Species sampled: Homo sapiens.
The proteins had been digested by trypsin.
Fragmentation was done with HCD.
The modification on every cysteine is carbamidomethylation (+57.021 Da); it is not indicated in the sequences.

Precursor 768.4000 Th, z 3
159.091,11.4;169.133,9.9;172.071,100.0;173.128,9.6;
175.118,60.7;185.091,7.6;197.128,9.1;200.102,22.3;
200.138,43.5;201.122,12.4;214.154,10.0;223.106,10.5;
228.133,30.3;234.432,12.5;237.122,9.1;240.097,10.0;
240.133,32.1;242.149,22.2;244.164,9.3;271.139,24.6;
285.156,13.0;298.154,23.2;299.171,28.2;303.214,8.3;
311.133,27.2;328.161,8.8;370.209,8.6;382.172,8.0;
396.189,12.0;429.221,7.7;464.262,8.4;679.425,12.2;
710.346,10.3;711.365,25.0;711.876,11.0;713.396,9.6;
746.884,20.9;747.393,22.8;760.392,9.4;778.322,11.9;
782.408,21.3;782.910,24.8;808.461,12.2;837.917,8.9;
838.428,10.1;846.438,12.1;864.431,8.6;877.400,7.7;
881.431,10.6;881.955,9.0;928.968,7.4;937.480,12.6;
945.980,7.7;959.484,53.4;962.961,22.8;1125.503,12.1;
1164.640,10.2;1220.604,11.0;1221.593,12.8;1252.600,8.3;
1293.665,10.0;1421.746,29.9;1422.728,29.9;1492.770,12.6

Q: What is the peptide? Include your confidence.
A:
* [Carbamyl]-QLQQAQAAGAEQEVEKFTKR (prob. 99%)

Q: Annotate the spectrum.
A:
172.071 b1
175.118 y1
200.102 AAG internal
271.139 AQA internal
285.156 b2
303.214 y2
328.161 QQA internal
370.209 LQQ internal
396.189 b3-NH3
679.425 y5
711.365 y12^2
746.884 y13^2
782.408 y14^2
782.910 y14^2 isotope
808.461 y6
837.917 y15-NH3^2
846.438 y15^2
864.431 b8-H2O
881.955 y16^2
937.480 y17-NH3^2
945.980 y17^2
1164.640 y9
1293.665 y10
1421.746 y12
1492.770 y13

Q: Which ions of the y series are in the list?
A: y1, y2, y5, y6, y9, y10, y12, y13, y14, y15, y16 and y17.